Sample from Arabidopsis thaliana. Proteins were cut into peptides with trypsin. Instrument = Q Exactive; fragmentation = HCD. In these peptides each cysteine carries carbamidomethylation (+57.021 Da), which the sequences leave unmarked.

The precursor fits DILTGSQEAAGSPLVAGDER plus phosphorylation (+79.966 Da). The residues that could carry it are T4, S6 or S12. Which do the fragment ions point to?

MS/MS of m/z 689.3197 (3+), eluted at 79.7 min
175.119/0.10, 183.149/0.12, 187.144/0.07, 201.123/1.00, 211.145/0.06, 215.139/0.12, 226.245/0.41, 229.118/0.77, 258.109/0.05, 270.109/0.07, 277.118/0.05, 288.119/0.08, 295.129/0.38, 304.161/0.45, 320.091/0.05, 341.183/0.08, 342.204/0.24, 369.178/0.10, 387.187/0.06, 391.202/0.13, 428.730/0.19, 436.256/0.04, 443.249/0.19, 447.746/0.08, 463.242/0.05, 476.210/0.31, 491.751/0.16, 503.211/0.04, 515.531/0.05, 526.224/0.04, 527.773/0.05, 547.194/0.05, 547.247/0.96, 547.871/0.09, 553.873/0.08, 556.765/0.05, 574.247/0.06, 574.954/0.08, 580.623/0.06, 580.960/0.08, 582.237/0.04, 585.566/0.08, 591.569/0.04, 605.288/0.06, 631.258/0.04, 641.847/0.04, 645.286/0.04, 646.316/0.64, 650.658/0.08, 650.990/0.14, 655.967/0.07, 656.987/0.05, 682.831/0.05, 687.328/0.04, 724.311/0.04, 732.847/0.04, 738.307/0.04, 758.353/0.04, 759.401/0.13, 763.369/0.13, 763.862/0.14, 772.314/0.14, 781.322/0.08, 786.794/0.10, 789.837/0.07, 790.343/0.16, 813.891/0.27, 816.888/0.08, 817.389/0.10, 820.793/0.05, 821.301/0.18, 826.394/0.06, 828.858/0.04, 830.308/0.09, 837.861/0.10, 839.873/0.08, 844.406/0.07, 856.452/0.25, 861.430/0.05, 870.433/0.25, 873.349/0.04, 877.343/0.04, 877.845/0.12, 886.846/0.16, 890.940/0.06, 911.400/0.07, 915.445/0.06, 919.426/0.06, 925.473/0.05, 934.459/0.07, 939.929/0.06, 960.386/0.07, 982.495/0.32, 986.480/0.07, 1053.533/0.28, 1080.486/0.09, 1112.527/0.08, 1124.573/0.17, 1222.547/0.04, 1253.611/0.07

S12 is the modified position, so the peptide reads DILTGSQEAAGS[+79.9663]PLVAGDER. The ion evidence from b8 at 844.406, b9 at 915.445 and b10 at 986.480 matches a modified S12 and not a modification on S6. Putting the modification on S12 matches b4 at 443.249, b8 at 844.406 and b10 at 986.480; putting it on T4 does not.

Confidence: 0.99
Peaks accounted for: 175.12 (y1), 183.15 (internal PL-CO), 187.14 (internal LT-CO), 201.12 (a2), 211.15 (internal PL), 215.14 (internal LT), 229.12 (b2), 258.11 (internal QE), 304.16 (y2), 342.20 (b3), 428.73 (y8++), 443.25 (b4), 463.24 (y9-H3PO4++), 476.21 (y4), 491.75 (y10-H3PO4++), 547.25 (y5), 646.32 (y6), 759.40 (y7), 763.37 (y16-H3PO4++), 813.89 (y17-H3PO4++), 826.39 (b8-H2O), 844.41 (b8), 856.45 (y8), 870.43 (y18-H3PO4++), 915.45 (b9), 919.43 (y18++), 925.47 (y9-H3PO4), 982.50 (y10-H3PO4), 986.48 (b10), 1053.53 (y11-H3PO4), 1112.53 (b12-H3PO4), 1124.57 (y12-H3PO4), 1222.55 (y12), 1253.61 (y13-H3PO4)